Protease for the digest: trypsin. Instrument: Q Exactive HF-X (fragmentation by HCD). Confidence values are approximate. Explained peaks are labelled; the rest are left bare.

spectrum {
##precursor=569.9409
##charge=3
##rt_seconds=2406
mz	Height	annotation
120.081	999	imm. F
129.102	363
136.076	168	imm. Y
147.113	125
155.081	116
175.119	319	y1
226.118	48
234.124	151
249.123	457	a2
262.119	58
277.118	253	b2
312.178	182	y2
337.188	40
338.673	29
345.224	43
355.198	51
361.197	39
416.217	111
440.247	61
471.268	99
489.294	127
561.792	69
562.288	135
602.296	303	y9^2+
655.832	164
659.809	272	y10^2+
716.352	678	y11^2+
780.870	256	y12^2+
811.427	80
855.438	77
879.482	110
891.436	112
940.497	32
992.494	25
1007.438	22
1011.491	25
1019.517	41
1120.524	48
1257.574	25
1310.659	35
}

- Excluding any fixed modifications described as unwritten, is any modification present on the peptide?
  No.

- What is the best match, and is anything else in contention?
    FELDSEQVRYEHR - almost certain, 99%

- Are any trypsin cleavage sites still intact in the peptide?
  Yes: after R9 (1 in all).